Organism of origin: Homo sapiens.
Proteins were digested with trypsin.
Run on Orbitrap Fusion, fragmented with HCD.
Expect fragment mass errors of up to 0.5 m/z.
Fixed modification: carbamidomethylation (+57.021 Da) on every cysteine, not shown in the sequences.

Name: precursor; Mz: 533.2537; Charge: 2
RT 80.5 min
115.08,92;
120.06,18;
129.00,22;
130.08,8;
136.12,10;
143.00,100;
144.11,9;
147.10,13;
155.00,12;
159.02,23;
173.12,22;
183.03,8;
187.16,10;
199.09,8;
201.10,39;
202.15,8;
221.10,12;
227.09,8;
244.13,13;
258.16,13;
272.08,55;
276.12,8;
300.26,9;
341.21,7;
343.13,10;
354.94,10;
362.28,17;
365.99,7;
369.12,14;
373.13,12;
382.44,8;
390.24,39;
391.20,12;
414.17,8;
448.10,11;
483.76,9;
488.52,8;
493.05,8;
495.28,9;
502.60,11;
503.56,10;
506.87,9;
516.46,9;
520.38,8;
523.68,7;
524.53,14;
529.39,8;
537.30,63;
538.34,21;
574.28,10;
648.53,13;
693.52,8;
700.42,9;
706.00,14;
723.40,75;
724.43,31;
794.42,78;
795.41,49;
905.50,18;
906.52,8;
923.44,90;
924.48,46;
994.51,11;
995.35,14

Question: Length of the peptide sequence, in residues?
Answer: Number of residues: 9.

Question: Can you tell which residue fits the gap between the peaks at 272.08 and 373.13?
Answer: The gap amounts to 101.05; the matching residue is threonine (T) at residue mass 101.05.

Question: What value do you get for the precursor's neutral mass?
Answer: 1064.493 Da [(m/z − 1.00728) × 2].

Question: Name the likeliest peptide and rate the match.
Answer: EAATRNM(+15.99)EK (high, 98%)

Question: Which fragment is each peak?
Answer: 147.10: y(1), 276.12: y(2), 537.30: y(4), 693.52: y(5), 794.42: y(6), 201.10: b(2), 272.08: b(3), 373.13: b(4), 529.39: b(5), 258.16: y(2)-18, 183.03: b(2)-18, 173.12: a(2), 244.13: a(3), 524.53: precursor-18^2+, 538.34: y(4) M+1, 795.41: y(6) M+1

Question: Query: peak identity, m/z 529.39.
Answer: The ion observed at m/z 529.39 is b(5). It represents the first 5 residues (EAATR), charge 1+.